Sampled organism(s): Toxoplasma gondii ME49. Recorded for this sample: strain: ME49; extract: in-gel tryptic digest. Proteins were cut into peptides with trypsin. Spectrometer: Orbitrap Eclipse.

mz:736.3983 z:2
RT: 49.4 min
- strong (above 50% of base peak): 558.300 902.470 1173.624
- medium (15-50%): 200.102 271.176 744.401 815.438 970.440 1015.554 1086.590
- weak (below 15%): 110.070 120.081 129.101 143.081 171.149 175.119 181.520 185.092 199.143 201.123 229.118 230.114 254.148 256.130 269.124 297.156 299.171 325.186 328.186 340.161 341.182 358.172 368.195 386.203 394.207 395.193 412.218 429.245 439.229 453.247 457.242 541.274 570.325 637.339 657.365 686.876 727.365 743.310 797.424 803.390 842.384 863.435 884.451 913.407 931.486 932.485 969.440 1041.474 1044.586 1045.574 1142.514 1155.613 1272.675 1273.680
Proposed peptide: AAGVSALSASVPSAQR
Est. probability: 99%
Alternative assignments: none found
Mods: none
Formula: C61H106N20O22
Matched intensity: 61%
Source protein: Tetratricopeptide repeat-containing protein (TGME49_255340, A0A125YQ18)
Protein positions: 964-979
Protein's organism: Toxoplasma gondii
Marked peaks:
175.119 → y1
558.300 → y5
744.401 → y7
902.470 → y9
1015.554 → y10
1086.590 → y11
1173.624 → y12
143.081 → b2
200.102 → b3
299.171 → b4
386.203 → b5
457.242 → b6
570.325 → b7
541.274 → y5-NH3
884.451 → y9-H2O
1155.613 → y12-H2O
368.195 → b5-H2O
439.229 → b6-H2O
271.176 → a4
429.245 → a6
185.092 → int. PS
201.123 → int. LS
256.130 → int. PSA